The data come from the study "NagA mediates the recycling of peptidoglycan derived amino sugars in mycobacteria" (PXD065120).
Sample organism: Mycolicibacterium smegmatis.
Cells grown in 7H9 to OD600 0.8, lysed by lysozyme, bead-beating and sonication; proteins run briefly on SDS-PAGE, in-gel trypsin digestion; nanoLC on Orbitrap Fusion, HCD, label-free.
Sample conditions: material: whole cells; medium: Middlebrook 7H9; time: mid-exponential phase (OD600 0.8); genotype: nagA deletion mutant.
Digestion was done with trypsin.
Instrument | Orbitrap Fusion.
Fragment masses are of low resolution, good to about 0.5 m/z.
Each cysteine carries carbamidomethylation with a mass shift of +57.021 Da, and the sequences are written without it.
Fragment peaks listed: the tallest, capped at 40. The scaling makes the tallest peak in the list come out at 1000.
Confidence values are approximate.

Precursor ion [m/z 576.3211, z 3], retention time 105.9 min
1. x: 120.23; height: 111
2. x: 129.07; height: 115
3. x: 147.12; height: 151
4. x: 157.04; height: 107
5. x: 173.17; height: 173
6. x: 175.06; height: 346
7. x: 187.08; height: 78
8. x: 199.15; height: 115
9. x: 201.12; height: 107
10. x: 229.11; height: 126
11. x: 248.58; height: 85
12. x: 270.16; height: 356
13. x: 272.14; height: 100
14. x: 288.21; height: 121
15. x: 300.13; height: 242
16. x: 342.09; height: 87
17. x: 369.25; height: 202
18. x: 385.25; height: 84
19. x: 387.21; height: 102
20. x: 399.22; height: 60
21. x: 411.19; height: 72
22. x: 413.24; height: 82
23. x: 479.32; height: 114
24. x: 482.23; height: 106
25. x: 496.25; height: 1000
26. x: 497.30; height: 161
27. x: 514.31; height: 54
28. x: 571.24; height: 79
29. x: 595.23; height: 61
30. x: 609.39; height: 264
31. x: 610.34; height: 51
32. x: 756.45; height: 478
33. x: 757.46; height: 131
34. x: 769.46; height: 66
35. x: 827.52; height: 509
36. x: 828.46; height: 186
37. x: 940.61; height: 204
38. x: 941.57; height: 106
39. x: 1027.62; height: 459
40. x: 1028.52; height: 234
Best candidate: SSLLDAISLAFLPSHR, 0.99
Mods: none | Theoretical neutral mass: 1725.9414 Da | Precursor mass error: +0.1 ppm | Share of listed intensity explained: 76% | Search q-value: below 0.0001 | Source protein: Nuclease (MSMEI_0363, I7G300) | Species: Mycolicibacterium smegmatis | Order taken from the database: S1-L3, D5-A6, S14-R16
Matched peaks: Imm-F 120.23 | a2 147.12 | b2 or y1 175.06 | b4^2+ 201.12 | y4^2+ 248.58 | b3-18 270.16 | b3 288.21 | b8-18^2+ 385.25 | y3 399.22 | y4-17 479.32 | y4 496.25 | y4 isotope 497.30 | y9^2+ 514.31 | y10^2+ 571.24 | y5 609.39 | y5 isotope 610.34 | y6 756.45 | y6 isotope 757.46 | b8-18 769.46 | y7 827.52 | y7 isotope 828.46 | y8 940.61 | y8 isotope 941.57 | y9 1027.62 | y9 isotope 1028.52